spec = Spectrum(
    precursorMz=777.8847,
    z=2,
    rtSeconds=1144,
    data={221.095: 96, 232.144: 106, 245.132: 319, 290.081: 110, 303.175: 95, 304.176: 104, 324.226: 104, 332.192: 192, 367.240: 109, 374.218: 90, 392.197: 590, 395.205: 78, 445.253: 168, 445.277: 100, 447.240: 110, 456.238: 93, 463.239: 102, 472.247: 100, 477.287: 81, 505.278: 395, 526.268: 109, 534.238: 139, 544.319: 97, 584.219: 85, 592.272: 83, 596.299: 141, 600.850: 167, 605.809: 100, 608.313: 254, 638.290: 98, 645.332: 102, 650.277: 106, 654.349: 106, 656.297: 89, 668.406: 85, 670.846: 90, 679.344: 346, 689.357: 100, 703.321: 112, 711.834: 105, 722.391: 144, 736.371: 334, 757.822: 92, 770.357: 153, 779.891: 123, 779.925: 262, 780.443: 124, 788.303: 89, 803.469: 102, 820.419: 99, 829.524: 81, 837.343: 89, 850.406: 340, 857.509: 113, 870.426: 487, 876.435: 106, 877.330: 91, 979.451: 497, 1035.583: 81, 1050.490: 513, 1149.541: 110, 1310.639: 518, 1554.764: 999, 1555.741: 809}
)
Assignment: MLFIAENGAYAAAGR - 0.99
Modified residues: none
Chemical formula: C69H107N19O20S
Error: -7.2 ppm
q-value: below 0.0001
Protein: Cof-like hydrolase (Amuc_1549, B2ULI3)
Protein positions: 62-76
Protein's organism: Akkermansia muciniphila
Precursor neutral mass: 1553.755 Da
Residues whose order the peaks leave open: M1-L2, G14-R15
Fragment assignments:
ion	m/z
y2+	232.14
y3+	303.18
y4+	374.22
y5+	445.25
y6+	608.31
y7+	679.34
y8+	736.37
y9+	850.41
y10+	979.45
y11+	1050.49
y13+	1310.64
b2+	245.13
b3+	392.20
b4+	505.28
b8+	876.44
a4+	477.29
p+	1554.76
int(FIA)	332.19
int(LFIA)	445.28

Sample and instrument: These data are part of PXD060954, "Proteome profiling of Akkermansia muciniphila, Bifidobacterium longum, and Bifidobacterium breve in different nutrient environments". The sample under study is from Akkermansia muciniphila ATCC BAA-835. Recorded for this sample: strain: ATCC BAA-835; treatment: monoculture; medium: BHI base medium; material: cell pellet; time: 24 h. Proteolytic enzyme: trypsin. Source instrument: timsTOF Pro.